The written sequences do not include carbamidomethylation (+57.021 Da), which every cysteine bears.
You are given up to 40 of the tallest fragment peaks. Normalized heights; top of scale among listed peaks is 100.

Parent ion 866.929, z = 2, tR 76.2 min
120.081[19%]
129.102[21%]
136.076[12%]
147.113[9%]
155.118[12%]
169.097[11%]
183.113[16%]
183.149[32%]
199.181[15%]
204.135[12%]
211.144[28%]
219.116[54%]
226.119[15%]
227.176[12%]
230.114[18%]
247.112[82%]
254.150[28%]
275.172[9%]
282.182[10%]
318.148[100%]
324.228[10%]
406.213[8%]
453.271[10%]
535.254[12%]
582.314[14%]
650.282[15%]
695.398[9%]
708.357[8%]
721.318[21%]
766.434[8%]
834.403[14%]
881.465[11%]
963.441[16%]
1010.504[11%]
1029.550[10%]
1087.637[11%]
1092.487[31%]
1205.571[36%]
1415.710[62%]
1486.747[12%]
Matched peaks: 129.102: y1-H2O | 147.113: y1 | 169.097: int AP | 183.113: b2-CH4SO | 183.149: int PI-CO | 199.181: int II-CO | 204.135: y2 | 211.144: int PI | 219.116: a2 | 227.176: int II | 247.112: b2 | 254.150: b3-CH4SO | 275.172: y3 | 282.182: int API | 318.148: b3 | 324.228: int PII | 406.213: y4 | 453.271: int PIIE | 535.254: y5 | 582.314: int PIIEE | 650.282: y6 | 695.398: int PIIEEL | 708.357: y13++ | 721.318: y7 | 834.403: y8 | 963.441: y9 | 1092.487: y10 | 1205.571: y11 | 1415.710: y13 | 1486.747: y14
Peptide: M[+15.9949]VAPIIEELADEMAGK
How sure: high
Modifications: oxidation on M1
Calculated mass: 1731.8423 Da
Intensity explained: 85%
Cleavages seen: 13 of 15
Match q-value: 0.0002

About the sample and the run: The proteins were cleaved with trypsin. Instrument used: Orbitrap Exploris 480. Fragmentation used: HCD.